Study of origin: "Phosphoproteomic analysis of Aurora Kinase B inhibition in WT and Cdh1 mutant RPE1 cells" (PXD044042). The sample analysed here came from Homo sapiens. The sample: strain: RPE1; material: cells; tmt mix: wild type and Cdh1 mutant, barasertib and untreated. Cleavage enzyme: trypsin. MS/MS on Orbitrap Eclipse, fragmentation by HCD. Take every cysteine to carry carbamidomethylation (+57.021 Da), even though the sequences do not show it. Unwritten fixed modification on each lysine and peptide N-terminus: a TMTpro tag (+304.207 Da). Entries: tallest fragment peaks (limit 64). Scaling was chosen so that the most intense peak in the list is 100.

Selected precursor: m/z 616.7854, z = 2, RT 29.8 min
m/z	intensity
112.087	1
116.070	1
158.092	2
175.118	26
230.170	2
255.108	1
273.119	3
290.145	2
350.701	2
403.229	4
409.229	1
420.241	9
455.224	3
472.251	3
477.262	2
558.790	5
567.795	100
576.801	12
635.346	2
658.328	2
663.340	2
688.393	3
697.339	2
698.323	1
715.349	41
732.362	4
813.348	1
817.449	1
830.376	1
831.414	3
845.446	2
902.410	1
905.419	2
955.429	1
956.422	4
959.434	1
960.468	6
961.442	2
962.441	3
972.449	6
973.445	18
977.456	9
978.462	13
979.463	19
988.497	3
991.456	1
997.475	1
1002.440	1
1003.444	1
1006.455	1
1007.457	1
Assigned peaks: 175.118 -> y1, 290.145 -> y2, 403.229 -> y3, 420.241 -> b1, 477.262 -> b2, 663.340 -> b3, 158.092 -> y1-NH3, 273.119 -> y2-NH3, 472.251 -> y4-H3PO4, 658.328 -> y5-H3PO4, 715.349 -> y6-H3PO4, 732.362 -> b4-H3PO4, 845.446 -> b5-H3PO4, 960.468 -> b6-H3PO4, 635.346 -> a3, 567.795 -> precursor-H3PO4++, 112.087 -> imm R-NH3
Candidate: DGWS(ph)LDR, high
Calculated monoisotopic mass: 1231.5559 Da | Precursor mass error: +0.3 ppm | Intensity explained: 62% | Backbone bonds with an ion: 6 of 6 | Protein: RNA-binding protein 15 (RBM15, Q96T37) | Position in protein: 619-625 | Organism: Homo sapiens | Order taken from the database: none